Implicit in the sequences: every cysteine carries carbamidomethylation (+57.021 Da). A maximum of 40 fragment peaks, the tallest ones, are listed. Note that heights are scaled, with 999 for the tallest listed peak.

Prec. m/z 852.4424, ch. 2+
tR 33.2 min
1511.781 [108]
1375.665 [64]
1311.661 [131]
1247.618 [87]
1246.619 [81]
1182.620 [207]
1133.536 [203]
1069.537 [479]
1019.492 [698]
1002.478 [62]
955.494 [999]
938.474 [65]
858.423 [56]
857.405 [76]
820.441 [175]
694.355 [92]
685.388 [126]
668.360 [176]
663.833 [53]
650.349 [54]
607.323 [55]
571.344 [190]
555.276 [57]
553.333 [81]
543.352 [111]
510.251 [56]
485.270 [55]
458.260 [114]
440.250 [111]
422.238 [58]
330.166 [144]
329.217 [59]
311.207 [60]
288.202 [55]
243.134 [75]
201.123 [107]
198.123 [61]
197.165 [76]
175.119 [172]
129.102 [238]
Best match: KSLELNPNNSTAM(ox)LR
Confidence in the match: 99%
Alternatives: none close
PTMs: oxidation on M13
Molecular formula: C70H122N22O25S
Calculated mass: 1702.8672 Da
Error: +1.8 ppm
Observed mass: 1702.870 Da
Annotated peaks: 955.49: y9-CH4SO; 1019.49: y9; 1069.54: y10-CH4SO; 1182.62: y11-CH4SO; 1133.54: y10; 571.34: b5; 668.36: b6-NH3; 820.44: precursor-CH4SO²⁺; 175.12: y1; 330.17: SLE internal; 1311.66: y12-CH4SO; 685.39: b6; 458.26: b4; 440.25: b4-H2O; 543.35: a5; 1511.78: y14-CH4SO; 201.12: SL internal; 694.36: y6; 1247.62: y11 M+1; 1246.62: y11; 553.33: b5-H2O; 243.13: LE internal; 1375.67: y12; 198.12: b2-H2O; 311.21: b3-H2O; 329.22: b3; 510.25: y9²⁺; 607.32: y5; 288.20: y2

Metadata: The sample material stems from Homo sapiens. Experimental condition: clinical group: histologically normal; time: fetal; material: ovary; extract: basic reversed-phase peptide fractionation; method: basic reversed-phase fractionation, LTQ Orbitrap Elite; fraction: 08. The proteins had been digested by trypsin. The fragments were produced by HCD.